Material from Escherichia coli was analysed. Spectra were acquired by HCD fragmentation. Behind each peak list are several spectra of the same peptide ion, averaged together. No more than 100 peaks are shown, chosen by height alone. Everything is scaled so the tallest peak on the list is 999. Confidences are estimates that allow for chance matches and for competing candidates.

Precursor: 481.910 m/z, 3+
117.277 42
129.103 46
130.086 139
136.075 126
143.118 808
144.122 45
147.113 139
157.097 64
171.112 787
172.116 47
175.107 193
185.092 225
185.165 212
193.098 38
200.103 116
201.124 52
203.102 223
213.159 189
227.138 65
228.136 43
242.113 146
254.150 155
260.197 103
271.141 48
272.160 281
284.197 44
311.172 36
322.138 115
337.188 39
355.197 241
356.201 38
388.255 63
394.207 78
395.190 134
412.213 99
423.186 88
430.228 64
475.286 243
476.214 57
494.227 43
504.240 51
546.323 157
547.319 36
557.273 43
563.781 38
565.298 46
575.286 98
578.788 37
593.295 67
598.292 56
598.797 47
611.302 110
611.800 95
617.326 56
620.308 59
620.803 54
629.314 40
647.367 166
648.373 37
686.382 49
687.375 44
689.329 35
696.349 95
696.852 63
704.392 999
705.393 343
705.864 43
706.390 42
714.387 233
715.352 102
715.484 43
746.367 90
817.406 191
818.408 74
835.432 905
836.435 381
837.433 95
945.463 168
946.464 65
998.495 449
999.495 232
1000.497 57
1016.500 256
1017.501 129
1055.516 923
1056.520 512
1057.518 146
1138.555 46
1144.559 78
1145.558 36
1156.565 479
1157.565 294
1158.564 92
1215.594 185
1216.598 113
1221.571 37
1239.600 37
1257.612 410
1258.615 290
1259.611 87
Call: AVTTGYM[Oxidation]GTASQIK
Probability correct: 99%
Other contenders: n/a
Modifications: oxidation on M7; Chemical formula: C61H102N16O22S; Explained intensity: 35%; Cleavages seen: 11 of 13; Source protein: Pyridoxine/pyridoxal/pyridoxamine kinase (pdxK, P40191); Residues: 91-104; Organism: Escherichia coli
Assignments:
y1 147.113
y2 260.197
y3 388.255
y4 475.286
y5 546.323
y6 647.367
y7 704.392
b2 171.112
b3 272.160
b5 430.228
b6 593.295
y1-H2O 129.103
y1-NH3 130.086
y7-H2O 686.382
b3-H2O 254.150
b4-H2O 355.197
b6-H2O 575.286
a2 143.118
a6 565.298
TGY internal 322.138
TTGY internal 423.186
imm. Y 136.075
a2 M+1 144.122
b2 M+1 172.116
b4-H2O M+1 356.201
y5 M+1 547.319
y6 M+1 648.373
y7-H2O M+1 687.375
y7 M+1 705.393
y7 M+2 706.390